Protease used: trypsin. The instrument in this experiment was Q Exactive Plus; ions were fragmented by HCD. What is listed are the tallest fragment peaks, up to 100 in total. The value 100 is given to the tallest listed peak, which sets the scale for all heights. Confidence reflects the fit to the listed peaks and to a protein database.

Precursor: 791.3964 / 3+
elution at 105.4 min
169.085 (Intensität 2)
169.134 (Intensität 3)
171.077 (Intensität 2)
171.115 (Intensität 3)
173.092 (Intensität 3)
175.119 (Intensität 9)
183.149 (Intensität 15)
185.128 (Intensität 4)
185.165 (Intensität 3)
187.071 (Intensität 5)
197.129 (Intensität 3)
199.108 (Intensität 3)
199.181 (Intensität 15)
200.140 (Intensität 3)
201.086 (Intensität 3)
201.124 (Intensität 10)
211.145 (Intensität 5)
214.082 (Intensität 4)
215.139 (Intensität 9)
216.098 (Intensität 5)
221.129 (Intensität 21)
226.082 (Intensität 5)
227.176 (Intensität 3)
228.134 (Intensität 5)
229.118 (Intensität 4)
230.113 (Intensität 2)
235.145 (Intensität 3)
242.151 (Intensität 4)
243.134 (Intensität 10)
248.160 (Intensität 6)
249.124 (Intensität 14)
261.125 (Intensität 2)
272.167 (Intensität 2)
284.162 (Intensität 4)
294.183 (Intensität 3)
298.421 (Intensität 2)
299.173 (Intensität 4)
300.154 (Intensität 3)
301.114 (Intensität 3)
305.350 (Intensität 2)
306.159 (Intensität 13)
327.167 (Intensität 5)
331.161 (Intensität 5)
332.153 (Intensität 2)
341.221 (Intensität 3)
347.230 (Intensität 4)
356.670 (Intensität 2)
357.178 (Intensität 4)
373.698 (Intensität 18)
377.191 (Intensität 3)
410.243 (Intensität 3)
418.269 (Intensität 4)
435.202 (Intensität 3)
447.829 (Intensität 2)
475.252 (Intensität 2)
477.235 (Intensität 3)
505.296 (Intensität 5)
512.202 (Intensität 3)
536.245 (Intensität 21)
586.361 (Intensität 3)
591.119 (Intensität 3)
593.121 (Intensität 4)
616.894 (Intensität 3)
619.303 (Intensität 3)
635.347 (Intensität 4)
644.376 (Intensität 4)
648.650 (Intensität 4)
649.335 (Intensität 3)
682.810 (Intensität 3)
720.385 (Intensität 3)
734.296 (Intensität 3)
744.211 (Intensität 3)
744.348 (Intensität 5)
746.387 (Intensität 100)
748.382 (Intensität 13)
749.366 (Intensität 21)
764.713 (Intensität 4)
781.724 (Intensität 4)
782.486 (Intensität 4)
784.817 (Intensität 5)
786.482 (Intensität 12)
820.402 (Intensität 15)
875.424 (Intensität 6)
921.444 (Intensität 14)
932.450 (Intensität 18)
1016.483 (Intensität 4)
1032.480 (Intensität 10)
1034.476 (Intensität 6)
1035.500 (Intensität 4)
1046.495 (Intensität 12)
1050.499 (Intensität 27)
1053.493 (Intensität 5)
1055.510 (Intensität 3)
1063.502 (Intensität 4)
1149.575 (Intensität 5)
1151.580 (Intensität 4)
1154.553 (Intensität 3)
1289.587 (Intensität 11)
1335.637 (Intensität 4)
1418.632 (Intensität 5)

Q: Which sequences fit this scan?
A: GSSIGGIVGLLENENGEPITEMR (99%)

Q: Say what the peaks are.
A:
175.119  y1
214.082  b3-H2O
228.134  internal-IGG
301.114  internal-ENG
306.159  y2
327.167  b4-H2O
341.221  internal-IGGI
357.178  internal-LEN
373.698  y6++
435.202  y3
536.245  y4
649.335  y5
746.387  y6
875.424  y7
932.450  y8
1046.495  y9
1149.575  y22-NH3++
1289.587  y11
1418.632  y12

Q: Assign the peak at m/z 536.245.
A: The ion y4 gives the peak at m/z 536.245; it corresponds to the last 4 residues (TEMR), charge 1+.